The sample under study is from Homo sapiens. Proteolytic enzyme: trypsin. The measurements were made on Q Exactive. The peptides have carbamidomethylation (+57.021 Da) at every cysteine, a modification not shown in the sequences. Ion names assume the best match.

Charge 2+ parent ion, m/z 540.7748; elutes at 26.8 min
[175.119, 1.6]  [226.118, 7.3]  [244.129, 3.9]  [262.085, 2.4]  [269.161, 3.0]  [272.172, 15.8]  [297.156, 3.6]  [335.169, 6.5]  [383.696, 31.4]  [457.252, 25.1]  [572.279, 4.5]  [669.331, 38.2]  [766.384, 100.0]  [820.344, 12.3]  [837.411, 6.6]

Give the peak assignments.
y1 = 175.12, y4 = 457.25, y5 = 572.28, y6 = 669.33, y6^2 = 335.17, y7 = 766.38, y7^2 = 383.70, b3 = 244.13, b3-H2O = 226.12, b4-H2O = 297.16

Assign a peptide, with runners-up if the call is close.
AATAPPDAPNR (secure)

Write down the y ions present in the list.
y1, y4, y5, y6 and y7.